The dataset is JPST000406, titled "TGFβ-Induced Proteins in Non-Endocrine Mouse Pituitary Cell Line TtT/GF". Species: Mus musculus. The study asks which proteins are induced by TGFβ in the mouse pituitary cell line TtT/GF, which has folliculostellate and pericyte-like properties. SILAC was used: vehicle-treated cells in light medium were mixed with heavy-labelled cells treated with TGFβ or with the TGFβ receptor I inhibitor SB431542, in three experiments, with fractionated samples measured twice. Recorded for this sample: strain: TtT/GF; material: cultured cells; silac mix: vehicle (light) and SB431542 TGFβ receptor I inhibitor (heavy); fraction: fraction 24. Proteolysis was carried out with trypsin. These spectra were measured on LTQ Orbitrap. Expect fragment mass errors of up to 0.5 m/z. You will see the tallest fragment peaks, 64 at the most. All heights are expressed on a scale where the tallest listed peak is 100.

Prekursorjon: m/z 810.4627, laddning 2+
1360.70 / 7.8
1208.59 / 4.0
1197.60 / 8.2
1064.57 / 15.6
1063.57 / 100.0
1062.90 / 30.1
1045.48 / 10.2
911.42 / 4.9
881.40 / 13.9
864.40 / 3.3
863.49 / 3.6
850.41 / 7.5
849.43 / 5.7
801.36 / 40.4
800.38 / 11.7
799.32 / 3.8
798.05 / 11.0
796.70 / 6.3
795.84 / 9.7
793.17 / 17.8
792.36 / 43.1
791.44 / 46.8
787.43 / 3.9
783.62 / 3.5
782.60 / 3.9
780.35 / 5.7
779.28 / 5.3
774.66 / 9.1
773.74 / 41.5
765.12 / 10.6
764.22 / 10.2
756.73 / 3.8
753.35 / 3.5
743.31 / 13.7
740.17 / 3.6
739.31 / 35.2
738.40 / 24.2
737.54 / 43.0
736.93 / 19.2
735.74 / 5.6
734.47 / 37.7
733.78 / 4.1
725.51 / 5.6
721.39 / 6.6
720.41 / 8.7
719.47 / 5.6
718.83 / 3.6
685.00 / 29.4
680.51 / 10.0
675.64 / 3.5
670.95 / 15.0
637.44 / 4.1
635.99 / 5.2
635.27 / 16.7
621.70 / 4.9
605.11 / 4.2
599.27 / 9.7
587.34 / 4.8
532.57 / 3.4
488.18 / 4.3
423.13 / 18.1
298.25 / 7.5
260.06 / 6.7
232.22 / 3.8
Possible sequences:
1. C[Carbamidomethyl]VYK[Label:13C(6)]PVQPGPHVVK[Label:13C(6)], probability 99%
PTMs: carbamidomethylation on C1, a heavy SILAC label on K4 and a heavy SILAC label on K14; Formula: C62[13C]12H118N20O18S; Calculated mass: 1618.9056 Da; Error: +3.2 ppm; Source protein: Filamin-B (Flnb, Q80X90); Position in protein: 416-429; Protein's organism: Mus musculus; Neutral mass: 1618.911 Da
Interpreted peaks:
1360.70 / 7.8 [y12]
1208.59 / 4.0 [?]
1197.60 / 8.2 [y11]
1064.57 / 15.6 [y10 isotope]
1063.57 / 100.0 [y10]
1062.90 / 30.1 [?]
1045.48 / 10.2 [?]
911.42 / 4.9 [?]
881.40 / 13.9 [b7]
864.40 / 3.3 [?]
863.49 / 3.6 [b7-18]
850.41 / 7.5 [y8-17]
849.43 / 5.7 [y8-18]
801.36 / 40.4 [parent-18(2+)]
800.38 / 11.7 [?]
799.32 / 3.8 [?]
798.05 / 11.0 [?]
796.70 / 6.3 [?]
795.84 / 9.7 [?]
793.17 / 17.8 [?]
792.36 / 43.1 [?]
791.44 / 46.8 [?]
787.43 / 3.9 [?]
783.62 / 3.5 [?]
782.60 / 3.9 [?]
780.35 / 5.7 [?]
779.28 / 5.3 [?]
774.66 / 9.1 [?]
773.74 / 41.5 [?]
765.12 / 10.6 [?]
764.22 / 10.2 [?]
756.73 / 3.8 [?]
753.35 / 3.5 [b6]
743.31 / 13.7 [?]
740.17 / 3.6 [y7 isotope]
739.31 / 35.2 [y7]
738.40 / 24.2 [?]
737.54 / 43.0 [?]
736.93 / 19.2 [?]
735.74 / 5.6 [?]
734.47 / 37.7 [b13(2+)]
733.78 / 4.1 [?]
725.51 / 5.6 [?]
721.39 / 6.6 [?]
720.41 / 8.7 [?]
719.47 / 5.6 [?]
718.83 / 3.6 [?]
685.00 / 29.4 [b12(2+)]
680.51 / 10.0 [?]
675.64 / 3.5 [?]
670.95 / 15.0 [?]
637.44 / 4.1 [b5-17]
635.99 / 5.2 [?]
635.27 / 16.7 [b11(2+)]
621.70 / 4.9 [?]
605.11 / 4.2 [?]
599.27 / 9.7 [y11(2+)]
587.34 / 4.8 [?]
532.57 / 3.4 [y10(2+)]
488.18 / 4.3 [y4]
423.13 / 18.1 [b3]
298.25 / 7.5 [?]
260.06 / 6.7 [b2]
232.22 / 3.8 [a2]